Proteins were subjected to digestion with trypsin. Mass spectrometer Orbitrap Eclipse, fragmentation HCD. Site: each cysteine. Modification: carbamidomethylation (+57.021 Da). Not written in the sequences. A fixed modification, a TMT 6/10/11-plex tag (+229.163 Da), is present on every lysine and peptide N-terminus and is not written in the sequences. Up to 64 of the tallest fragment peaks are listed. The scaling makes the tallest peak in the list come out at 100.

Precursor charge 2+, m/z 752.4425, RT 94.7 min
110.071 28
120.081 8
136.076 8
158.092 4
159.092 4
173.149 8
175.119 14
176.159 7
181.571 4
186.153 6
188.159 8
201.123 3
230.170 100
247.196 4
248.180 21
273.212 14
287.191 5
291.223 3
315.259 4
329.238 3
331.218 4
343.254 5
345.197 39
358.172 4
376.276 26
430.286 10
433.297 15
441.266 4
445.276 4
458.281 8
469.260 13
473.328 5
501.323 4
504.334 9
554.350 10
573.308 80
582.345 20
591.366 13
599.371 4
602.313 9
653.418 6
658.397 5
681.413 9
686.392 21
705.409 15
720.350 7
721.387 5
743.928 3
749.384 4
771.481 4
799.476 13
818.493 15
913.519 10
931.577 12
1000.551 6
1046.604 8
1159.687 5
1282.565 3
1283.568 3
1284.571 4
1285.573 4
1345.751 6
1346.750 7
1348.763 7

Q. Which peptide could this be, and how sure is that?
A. DIDILNSAGK (99%)

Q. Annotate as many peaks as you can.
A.
* 376.276 = y1 +K
* 433.297 = y2 +G
* 504.334 = y3 +A
* 591.366 = y4 +S
* 705.409 = y5 +N
* 818.493 = y6 +L
* 931.577 = y7 +I
* 1046.604 = y8 +D
* 1159.687 = y9 +I
* 345.197 = b1 +D
* 458.281 = b2 +I
* 573.308 = b3 +D
* 686.392 = b4 +I
* 799.476 = b5 +L
* 913.519 = b6 +N
* 1000.551 = b7 +S
* 430.286 = a2
* 658.397 = a4
* 771.481 = a5
* 743.928 = p-NH3++
* 230.170 = whole tag

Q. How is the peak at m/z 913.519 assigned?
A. At m/z 913.519: b6, corresponding to the first 6 residues (DIDILN), charge 1+.